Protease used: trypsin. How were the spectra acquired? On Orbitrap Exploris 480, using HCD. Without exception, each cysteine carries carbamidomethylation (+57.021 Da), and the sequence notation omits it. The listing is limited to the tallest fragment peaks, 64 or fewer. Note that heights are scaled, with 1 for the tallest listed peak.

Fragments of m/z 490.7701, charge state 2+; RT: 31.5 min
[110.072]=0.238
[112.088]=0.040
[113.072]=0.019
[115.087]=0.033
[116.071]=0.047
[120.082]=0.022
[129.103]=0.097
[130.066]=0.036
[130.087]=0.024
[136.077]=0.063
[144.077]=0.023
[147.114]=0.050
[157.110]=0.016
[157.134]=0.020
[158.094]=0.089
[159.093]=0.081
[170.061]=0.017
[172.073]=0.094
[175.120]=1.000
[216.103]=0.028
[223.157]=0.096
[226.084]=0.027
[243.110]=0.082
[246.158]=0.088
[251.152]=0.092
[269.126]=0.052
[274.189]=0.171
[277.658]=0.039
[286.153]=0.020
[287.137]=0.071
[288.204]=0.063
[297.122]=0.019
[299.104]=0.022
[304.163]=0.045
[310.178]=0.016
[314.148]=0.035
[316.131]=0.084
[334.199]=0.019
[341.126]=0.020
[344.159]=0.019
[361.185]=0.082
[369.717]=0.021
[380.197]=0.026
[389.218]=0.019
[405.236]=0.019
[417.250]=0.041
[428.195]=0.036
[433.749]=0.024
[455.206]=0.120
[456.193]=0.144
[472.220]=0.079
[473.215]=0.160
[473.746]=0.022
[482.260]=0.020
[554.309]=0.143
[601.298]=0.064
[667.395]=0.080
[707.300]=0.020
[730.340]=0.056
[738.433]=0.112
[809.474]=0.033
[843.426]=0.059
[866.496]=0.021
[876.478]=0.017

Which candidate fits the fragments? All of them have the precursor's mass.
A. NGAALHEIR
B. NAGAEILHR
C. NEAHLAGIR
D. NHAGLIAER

(A)
Per candidate, the matched b and y ions number 16 for A, 9 for B, 4 for C and 4 for D.

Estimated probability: 99%
Marked peaks: [(175.120, "y1"), (288.204, "y2"), (417.250, "y3"), (554.309, "y4"), (277.658, "y4²⁺"), (667.395, "y5"), (334.199, "y5²⁺"), (738.433, "y6"), (369.717, "y6²⁺"), (809.474, "y7"), (405.236, "y7²⁺"), (866.496, "y8"), (433.749, "y8²⁺"), (172.073, "b2"), (243.110, "b3"), (314.148, "b4"), (157.110, "y1-H2O"), (158.094, "y1-NH3"), (226.084, "b3-NH3"), (297.122, "b4-NH3"), (144.077, "a2"), (286.153, "a4"), (482.260, "parent-NH3²⁺"), (223.157, "internal LH-CO"), (251.152, "internal LH"), (380.197, "internal LHE"), (110.072, "imm(H)"), (112.088, "imm(R-NH3)")]